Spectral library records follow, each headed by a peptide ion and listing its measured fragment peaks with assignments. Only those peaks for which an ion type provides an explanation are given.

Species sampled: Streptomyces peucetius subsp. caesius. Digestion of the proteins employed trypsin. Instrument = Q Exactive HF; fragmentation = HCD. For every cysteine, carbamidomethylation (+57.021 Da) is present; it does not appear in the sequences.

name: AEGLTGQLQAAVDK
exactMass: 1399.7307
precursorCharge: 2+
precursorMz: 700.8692
mz_values: [129.103, 258.109, 1030.544, 201.087, 744.425, 929.509, 173.092, 343.198, 432.246, 503.282, 262.139, 242.150, 147.113, 361.208, 101.071, 631.341, 102.055, 240.095]
intensity_values: [1000, 888, 508, 500, 385, 382, 324, 300, 269, 247, 223, 156, 151, 147, 129, 126, 118, 96]
ion: ["y1-H2O", "b3", "y10", "b2", "y7", "y9", "a2", "y3-H2O", "y4", "y5", "y2", "int(AAV)", "y1", "y3", "imm Q", "y6", "imm E", "b3-H2O"]
Assignment confidence: 0.90

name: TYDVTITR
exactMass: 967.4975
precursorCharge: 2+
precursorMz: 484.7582
mz_values: [237.124, 136.076, 704.395, 86.097, 589.368, 175.119, 490.299, 74.061, 72.081, 380.145, 265.119, 279.098, 259.140, 389.250, 158.092, 187.107, 201.124, 276.167, 251.102, 316.150, 298.140, 215.103, 687.370, 686.383, 473.273]
intensity_values: [1000, 503, 460, 249, 220, 192, 181, 128, 125, 122, 109, 87, 53, 45, 45, 41, 36, 31, 28, 25, 25, 18, 17, 17, 16]
ion: ["a2", "imm Y", "y6", "imm L/I", "y5", "y1", "y4", "a1", "imm V", "b3", "b2", "int(YD)", "y2-NH3", "y3", "y1-NH3", "int(DV-CO)", "int(VT)", "y2", "int(YD-CO)", "int(DVT)", "int(DVT-H2O)", "int(DV)", "y6-NH3", "y6-H2O", "y4-NH3"]
Assignment confidence: 0.99